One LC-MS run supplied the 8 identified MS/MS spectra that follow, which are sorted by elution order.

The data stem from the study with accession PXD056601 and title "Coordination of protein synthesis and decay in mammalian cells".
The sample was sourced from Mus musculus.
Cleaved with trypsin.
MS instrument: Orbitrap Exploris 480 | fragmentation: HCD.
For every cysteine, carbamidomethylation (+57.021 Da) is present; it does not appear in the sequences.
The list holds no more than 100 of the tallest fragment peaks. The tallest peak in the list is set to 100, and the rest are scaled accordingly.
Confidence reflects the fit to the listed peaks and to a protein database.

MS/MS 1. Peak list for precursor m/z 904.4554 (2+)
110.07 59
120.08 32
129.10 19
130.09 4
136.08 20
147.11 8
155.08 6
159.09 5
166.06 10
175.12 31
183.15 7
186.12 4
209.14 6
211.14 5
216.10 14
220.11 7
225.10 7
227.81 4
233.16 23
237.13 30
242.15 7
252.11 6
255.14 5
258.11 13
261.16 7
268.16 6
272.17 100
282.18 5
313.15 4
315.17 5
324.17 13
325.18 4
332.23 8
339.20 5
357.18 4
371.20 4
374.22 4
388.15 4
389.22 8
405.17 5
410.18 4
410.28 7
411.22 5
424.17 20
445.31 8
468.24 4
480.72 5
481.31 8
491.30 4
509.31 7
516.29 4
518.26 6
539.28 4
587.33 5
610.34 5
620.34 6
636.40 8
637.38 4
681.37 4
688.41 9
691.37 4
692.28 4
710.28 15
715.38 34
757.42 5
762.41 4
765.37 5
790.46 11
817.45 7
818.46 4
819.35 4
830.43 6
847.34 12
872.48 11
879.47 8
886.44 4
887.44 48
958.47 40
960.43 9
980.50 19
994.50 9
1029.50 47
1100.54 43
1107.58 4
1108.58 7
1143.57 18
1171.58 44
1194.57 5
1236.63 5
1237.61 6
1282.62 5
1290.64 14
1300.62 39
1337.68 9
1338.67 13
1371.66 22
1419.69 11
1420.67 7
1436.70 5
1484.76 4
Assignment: FLQEFYYENELGKK
Match confidence: highly likely
Could also be: none close
Intensity explained: 19%; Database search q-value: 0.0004; Protein's organism: Mus musculus
Fragment assignments: 120.08 (imm F), 129.10 (y1-H2O), 130.09 (y1-NH3), 136.08 (imm Y), 147.11 (y1), 233.16 (a2), 261.16 (b2), 332.23 (y3), 389.22 (b3), 445.31 (y4), 518.26 (b4), 688.41 (y6), 765.37 (y12-H2O++), 817.45 (y7), 980.50 (y8), 1143.57 (y9), 1290.64 (y10), 1419.69 (y11)
Probable second peptide in the scan: GLGPLAEAAAAGDGAAAAGAAR/2 at m/z 904.97, with 175.12 (y1), 374.22 (y4), 509.31 (b6), 516.29 (y6), 715.38 (y9), 887.44 (y11), 958.47 (y12), 1029.50 (y13), 1100.54 (y14), 1171.58 (y15), 1300.62 (y16), 1371.66 (y17)

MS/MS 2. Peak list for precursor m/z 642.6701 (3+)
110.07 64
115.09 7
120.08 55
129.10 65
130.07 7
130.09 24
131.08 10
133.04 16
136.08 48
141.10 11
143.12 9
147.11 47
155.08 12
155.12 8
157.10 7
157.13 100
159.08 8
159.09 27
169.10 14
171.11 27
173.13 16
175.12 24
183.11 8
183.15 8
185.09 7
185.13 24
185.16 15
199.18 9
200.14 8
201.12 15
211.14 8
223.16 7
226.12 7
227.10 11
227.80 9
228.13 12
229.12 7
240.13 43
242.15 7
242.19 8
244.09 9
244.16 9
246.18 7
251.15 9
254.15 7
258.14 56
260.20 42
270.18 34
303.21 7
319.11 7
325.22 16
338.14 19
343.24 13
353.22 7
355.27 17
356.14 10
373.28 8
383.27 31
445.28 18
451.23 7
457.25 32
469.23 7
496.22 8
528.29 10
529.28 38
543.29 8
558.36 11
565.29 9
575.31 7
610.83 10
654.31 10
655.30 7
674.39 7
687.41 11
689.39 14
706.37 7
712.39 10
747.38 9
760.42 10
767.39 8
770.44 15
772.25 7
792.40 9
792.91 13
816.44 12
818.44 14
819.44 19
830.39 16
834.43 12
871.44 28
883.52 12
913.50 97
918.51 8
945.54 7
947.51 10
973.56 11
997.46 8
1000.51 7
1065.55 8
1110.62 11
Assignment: AISACAELHDLKEEVLK
Match confidence: highly likely
Could also be: none close
Intensity explained: 29%; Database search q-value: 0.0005; Protein's organism: Mus musculus
Fragment assignments: 110.07 (imm H), 129.10 (y1-H2O), 130.09 (y1-NH3), 133.04 (imm C(cam)), 147.11 (y1), 157.13 (a2), 185.13 (b2), 242.19 (y2-H2O), 244.16 (a3), 254.15 (b3-H2O), 260.20 (y2), 319.11 (int SAC), 451.23 (int AELH), 712.39 (y12++), 792.40 (y13++), 792.91 (y13++ 13C), 871.44 (y15++), 973.56 (y8), 1110.62 (y9)
Probable second peptide in the scan: LGSLPEEIGQLK/2 at m/z 642.36, with 171.11 (b2), 258.14 (b3), 445.28 (y4), 558.36 (y5), 816.44 (y7), 913.50 (y8)

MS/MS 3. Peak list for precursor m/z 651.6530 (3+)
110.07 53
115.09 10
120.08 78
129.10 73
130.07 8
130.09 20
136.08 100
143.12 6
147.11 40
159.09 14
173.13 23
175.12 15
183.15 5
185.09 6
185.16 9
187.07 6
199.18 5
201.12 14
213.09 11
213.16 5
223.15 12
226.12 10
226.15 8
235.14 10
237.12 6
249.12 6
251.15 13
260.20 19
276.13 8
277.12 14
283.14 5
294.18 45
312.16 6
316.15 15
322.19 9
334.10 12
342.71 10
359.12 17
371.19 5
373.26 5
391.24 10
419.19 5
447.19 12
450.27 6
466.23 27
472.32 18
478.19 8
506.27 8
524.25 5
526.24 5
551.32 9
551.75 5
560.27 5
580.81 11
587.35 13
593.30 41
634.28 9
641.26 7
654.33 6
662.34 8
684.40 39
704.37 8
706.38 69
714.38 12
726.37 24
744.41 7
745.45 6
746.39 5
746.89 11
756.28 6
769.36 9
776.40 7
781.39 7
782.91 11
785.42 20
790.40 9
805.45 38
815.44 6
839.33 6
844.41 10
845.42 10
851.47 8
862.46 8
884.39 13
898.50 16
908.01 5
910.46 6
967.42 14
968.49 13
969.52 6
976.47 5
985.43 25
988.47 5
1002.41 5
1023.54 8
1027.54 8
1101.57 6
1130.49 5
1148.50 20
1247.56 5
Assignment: KPGQGWDDTYVLSDMLK
Match confidence: almost certain
Could also be: none close
Intensity explained: 40%; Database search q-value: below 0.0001; Protein's organism: Mus musculus
Fragment assignments: 129.10 (y1-H2O), 130.09 (y1-NH3), 136.08 (imm Y), 147.11 (y1), 159.09 (imm W), 226.12 (b5-NH3++), 226.15 (b2), 260.20 (y2), 283.14 (int PGQ), 334.10 (int SDM), 391.24 (y3), 447.19 (int LSDM), 506.27 (y4), 526.24 (int PGQGW), 593.30 (y5), 654.33 (b6), 706.38 (y6), 769.36 (b7), 805.45 (y7), 884.39 (b8), 967.42 (b9-H2O), 985.43 (b9), 1130.49 (b10-H2O), 1148.50 (b10), 1247.56 (b11)
Probable second peptide in the scan: VTDHATTALLHYQLPQMPDVVVR/4 at m/z 651.84, with 175.12 (y1), 201.12 (b2), 316.15 (b3), 472.32 (y4), 524.25 (b5), 587.35 (y5), 684.40 (y6), 815.44 (y7), 910.46 (b9), 1023.54 (b10)

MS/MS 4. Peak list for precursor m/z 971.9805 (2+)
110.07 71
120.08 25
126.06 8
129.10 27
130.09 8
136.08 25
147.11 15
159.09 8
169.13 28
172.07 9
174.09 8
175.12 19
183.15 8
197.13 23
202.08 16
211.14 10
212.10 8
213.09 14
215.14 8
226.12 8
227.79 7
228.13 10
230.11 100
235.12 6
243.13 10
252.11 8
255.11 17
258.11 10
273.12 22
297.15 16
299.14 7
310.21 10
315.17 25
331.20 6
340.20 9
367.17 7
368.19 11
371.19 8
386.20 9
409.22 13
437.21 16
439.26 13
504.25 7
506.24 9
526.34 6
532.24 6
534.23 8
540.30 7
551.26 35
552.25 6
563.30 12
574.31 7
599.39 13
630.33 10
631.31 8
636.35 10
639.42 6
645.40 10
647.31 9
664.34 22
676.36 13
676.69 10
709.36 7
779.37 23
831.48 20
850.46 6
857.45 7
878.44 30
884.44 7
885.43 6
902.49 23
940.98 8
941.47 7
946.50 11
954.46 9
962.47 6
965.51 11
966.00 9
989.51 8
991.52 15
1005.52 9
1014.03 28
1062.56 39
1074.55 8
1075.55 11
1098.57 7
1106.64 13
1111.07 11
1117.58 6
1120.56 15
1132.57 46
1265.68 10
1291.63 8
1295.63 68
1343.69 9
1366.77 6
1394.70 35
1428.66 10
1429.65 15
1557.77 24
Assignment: GNTLYVYGEDMTPTLLR
Match confidence: almost certain
Could also be: none close
Intensity explained: 24%; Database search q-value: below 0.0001; Protein's organism: Mus musculus
Fragment assignments: 136.08 (imm Y), 172.07 (b2), 175.12 (y1), 255.11 (b3-H2O), 273.12 (b3), 368.19 (b4-H2O), 386.20 (b4), 532.24 (b5-NH3), 599.39 (y5), 630.33 (b6-H2O), 631.31 (b6-NH3), 831.48 (y7), 946.50 (y8), 1075.55 (y9), 1132.57 (y10), 1295.63 (y11), 1394.70 (y12), 1557.77 (y13)

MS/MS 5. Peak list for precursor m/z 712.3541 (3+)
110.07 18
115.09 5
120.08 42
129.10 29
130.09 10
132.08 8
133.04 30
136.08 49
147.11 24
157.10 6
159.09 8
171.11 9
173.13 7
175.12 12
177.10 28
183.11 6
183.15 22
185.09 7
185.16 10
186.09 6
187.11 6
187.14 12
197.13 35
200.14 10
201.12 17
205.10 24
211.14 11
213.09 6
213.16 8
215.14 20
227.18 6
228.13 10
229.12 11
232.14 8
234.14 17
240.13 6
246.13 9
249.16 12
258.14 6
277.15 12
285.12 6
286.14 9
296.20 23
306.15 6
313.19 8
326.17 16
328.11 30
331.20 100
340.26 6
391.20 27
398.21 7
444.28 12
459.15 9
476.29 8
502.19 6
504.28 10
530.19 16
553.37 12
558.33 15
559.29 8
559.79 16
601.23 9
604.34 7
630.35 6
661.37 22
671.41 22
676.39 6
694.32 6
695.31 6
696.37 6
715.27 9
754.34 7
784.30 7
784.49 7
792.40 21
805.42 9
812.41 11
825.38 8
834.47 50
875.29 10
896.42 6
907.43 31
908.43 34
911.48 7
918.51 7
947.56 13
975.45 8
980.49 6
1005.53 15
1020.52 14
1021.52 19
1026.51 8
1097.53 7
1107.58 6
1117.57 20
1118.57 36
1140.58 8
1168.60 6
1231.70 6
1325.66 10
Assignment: LTVPDDMAANCIYLNIPSK
Match confidence: almost certain
Could also be: none close
Intensity explained: 42%; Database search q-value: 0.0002; Protein's organism: Mus musculus
Fragment assignments: 129.10 (y1-H2O), 130.09 (y1-NH3), 133.04 (imm C(cam)), 136.08 (imm Y), 147.11 (y1), 157.10 (y3-H2O++), 187.14 (a2), 197.13 (b2-H2O), 215.14 (b2), 234.14 (y2), 296.20 (b3-H2O), 313.19 (y3-H2O), 328.11 (int PDD), 331.20 (y3), 391.20 (int YLN), 444.28 (y4), 504.28 (int IYLN), 530.19 (int PDDMA), 558.33 (y5), 601.23 (int PDDMAA), 671.41 (y6), 754.34 (b7-H2O), 825.38 (b8-H2O), 834.47 (y7), 896.42 (b9-H2O), 947.56 (y8), 1107.58 (y9)

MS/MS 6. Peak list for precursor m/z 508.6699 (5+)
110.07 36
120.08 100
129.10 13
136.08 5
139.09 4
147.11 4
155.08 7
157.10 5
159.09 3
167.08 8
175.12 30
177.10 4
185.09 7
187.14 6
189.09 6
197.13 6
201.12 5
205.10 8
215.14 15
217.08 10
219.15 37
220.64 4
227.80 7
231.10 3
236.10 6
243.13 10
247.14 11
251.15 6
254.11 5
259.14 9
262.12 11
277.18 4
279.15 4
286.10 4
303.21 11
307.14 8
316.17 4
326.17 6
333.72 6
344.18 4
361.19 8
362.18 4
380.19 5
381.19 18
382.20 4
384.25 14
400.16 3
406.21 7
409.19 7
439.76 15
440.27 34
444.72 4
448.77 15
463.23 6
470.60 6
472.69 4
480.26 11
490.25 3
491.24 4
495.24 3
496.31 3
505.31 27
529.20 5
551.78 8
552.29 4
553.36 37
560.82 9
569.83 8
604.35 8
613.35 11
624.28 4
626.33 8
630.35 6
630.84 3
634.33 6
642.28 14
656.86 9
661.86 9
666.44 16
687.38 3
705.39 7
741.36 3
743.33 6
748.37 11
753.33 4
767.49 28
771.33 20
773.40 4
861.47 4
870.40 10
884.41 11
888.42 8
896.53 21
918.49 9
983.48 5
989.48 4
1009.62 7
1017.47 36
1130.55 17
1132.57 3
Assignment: FVELHFDELPSSELETILHKR
Match confidence: almost certain
Could also be: none close
Intensity explained: 68%; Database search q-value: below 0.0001; Protein's organism: Mus musculus
Fragment assignments: 110.07 (imm H), 120.08 (imm F), 157.10 (int PS-CO), 167.08 (int PS-H2O), 175.12 (y1), 185.09 (int PS), 187.14 (int TI-CO), 189.09 (int SE-CO), 197.13 (int TI-H2O), 215.14 (int TI), 217.08 (int SE), 219.15 (a2), 220.64 (y3++), 231.10 (int ET), 243.13 (int EL), 247.14 (b2), 251.15 (int LH), 277.18 (y4++), 303.21 (y2), 326.17 (int LET-H2O), 333.72 (y5++), 344.18 (int LET), 380.19 (int ELH), 384.25 (y6++), 400.16 (int HFD), 439.76 (y7-H2O++), 440.27 (y3), 444.72 (b7++), 448.77 (y7++), 470.60 (y12+++), 496.31 (y8-H2O++), 505.31 (y8++), 529.20 (int HFDE), 553.36 (y4), 560.82 (y9-H2O++), 569.83 (y9++), 604.35 (y10-H2O++), 613.35 (y10++), 626.33 (b5), 656.86 (y11++), 666.44 (y5), 705.39 (y12++), 767.49 (y6), 773.40 (b6), 888.42 (b7), 896.53 (y7), 989.48 (a8), 1009.62 (y8), 1017.47 (b8), 1130.55 (b9)

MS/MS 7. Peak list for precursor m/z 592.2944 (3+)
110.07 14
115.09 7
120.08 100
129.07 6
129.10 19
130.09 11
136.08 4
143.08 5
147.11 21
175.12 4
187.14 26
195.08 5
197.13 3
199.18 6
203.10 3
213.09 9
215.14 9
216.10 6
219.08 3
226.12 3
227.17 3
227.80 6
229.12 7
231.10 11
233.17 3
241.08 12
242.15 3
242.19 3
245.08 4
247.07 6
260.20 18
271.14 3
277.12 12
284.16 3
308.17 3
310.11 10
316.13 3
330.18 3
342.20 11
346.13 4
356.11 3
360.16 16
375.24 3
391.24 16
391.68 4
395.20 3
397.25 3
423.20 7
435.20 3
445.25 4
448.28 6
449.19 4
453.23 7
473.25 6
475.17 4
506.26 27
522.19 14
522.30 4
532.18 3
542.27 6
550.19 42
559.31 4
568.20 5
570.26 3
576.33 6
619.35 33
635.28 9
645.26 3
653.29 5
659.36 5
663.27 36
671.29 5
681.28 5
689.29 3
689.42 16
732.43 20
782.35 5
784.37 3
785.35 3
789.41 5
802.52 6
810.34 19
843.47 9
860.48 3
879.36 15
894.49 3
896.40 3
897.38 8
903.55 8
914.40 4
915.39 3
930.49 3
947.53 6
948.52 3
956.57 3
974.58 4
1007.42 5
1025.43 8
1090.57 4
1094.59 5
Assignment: EEDGHLFSQLLDMLK
Match confidence: almost certain
Could also be: none close
Intensity explained: 65%; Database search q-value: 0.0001; Protein's organism: Mus musculus
Fragment assignments: 110.07 (imm H), 120.08 (imm F), 129.10 (y1-H2O), 130.09 (y1-NH3), 147.11 (y1), 199.18 (int LL-CO), 216.10 (int SQ), 219.08 (int DM-CO), 227.17 (int LL), 229.12 (int LD), 231.10 (a2), 241.08 (b2-H2O), 242.15 (int QL), 242.19 (y2-H2O), 245.08 (int ED), 247.07 (int DM), 260.20 (y2), 308.17 (int GHL), 310.11 (int DGH), 342.20 (int LLD), 346.13 (a3), 356.11 (b3-H2O), 360.16 (int LDM), 391.24 (y3), 423.20 (int DGHL), 449.19 (b8-H2O++), 473.25 (int LLDM), 506.26 (y4), 550.19 (b5-H2O), 568.20 (b5), 570.26 (b10-NH3++), 619.35 (y5), 653.29 (a6), 663.27 (b6-H2O), 681.28 (b6), 732.43 (y6), 810.34 (b7-H2O), 843.47 (y7-NH3), 860.48 (y7), 897.38 (b8-H2O), 915.39 (b8), 930.49 (y8-NH3), 947.53 (y8), 1025.43 (b9-H2O), 1094.59 (y9)

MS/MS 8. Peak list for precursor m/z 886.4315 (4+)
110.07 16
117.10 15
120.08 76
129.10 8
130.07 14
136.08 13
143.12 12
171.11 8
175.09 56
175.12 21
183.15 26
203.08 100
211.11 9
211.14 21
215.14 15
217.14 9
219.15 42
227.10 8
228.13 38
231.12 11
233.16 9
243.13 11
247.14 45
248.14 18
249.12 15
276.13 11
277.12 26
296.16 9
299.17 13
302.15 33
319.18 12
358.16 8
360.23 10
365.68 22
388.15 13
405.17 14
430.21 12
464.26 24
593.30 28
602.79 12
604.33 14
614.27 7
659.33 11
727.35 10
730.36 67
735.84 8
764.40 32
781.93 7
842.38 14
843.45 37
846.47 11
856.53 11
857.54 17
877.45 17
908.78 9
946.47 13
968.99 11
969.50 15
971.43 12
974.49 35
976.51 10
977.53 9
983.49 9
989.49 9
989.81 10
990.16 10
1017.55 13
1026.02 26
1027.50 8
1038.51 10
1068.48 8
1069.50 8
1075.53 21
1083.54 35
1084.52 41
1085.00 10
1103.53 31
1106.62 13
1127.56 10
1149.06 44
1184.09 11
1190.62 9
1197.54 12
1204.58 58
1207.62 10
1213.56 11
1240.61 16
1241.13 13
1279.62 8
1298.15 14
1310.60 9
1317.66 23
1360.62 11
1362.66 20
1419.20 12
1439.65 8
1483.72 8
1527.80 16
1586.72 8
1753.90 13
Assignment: MAVQFELEDLNMRPDPEPLLTEMIHEAAFR
Match confidence: almost certain
Could also be: none close
Intensity explained: 59%; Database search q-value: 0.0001; Protein's organism: Mus musculus
Fragment assignments: 110.07 (imm H), 120.08 (imm F), 143.12 (int AV-CO), 171.11 (int AV), 175.09 (a2), 175.12 (y1), 183.15 (int PL-CO), 203.08 (b2), 211.14 (int PL), 215.14 (int LT), 227.10 (int PE), 228.13 (int VQ), 243.13 (int EL), 248.14 (int QF-CO), 249.12 (int FE-CO), 276.13 (int QF), 277.12 (int FE), 299.17 (int AVQ), 302.15 (b3), 358.16 (int LED), 365.68 (y6++), 405.17 (int QFE), 430.21 (b4), 464.26 (y4), 593.30 (y5), 602.79 (y10++), 659.33 (y11++), 730.36 (y6), 764.40 (y13++), 843.45 (y7), 877.45 (y15++), 908.78 (y23+++), 946.47 (y24+++), 974.49 (y8), 983.49 (y17++), 989.49 (y25+++), 1038.51 (y26+++), 1103.53 (y9), 1184.09 (y20++), 1204.58 (y10), 1317.66 (y11), 1362.66 (y23++), 1419.20 (y24++), 1483.72 (y25++), 1527.80 (y13), 1753.90 (y15)